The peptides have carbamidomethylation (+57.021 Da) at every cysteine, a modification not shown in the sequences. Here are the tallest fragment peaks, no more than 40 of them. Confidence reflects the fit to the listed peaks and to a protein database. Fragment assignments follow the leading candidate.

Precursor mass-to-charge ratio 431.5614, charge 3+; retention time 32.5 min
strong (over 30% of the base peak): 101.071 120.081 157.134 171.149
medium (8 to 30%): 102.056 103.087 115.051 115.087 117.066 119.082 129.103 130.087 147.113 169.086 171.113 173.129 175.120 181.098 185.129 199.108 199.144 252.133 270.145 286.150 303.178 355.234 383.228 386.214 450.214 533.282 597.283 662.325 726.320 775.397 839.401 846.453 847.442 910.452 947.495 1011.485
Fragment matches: a2 at 157.134 | imm F at 120.081 | imm Q at 101.071 | internal PTA at 270.145 | internal PT-CO at 171.113 | b2 at 185.129 | internal PT-H2O at 181.098 | internal PTA-H2O at 252.133 | y7-CH4SO at 846.453 | y4 at 597.283 | y5-CH4SO at 662.325 | internal PT at 199.108 | imm E at 102.056 | y5 at 726.320 | y7 at 910.452 | y3 at 450.214 | y8-CH4SO at 947.495 | y2 at 303.178 | y3-CH4SO at 386.214 | b4 at 383.228 | y1 at 175.120 | y4-CH4SO at 533.282 | y8 at 1011.485 | a4 at 355.234 | y2-NH3 at 286.150 | y6 at 839.401
Proposed peptides: {"AIPTAIEFM[+15.9949]QR": "99%"}
Modifications: oxidation on M9 | Calculated monoisotopic mass: 1291.6595 Da | Mass error: +2.2 ppm | Bond coverage: 9 of 10 | Protein: Glycolate oxidase, subunit GlcD (ANACAC_01353, B0MCR1) | Location: 249-259 | Species: Anaerostipes caccae | Residues whose order the peaks leave open: A1-I2

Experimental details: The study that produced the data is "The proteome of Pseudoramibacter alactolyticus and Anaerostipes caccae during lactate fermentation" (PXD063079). Organisms in this study: Anaerostipes caccae and Pseudoramibacter alactolyticus. Experimental condition: material: cells; time: mid-exponential phase. Proteolytic enzyme: trypsin. Tandem mass spectra were obtained on Q Exactive by means of HCD fragmentation.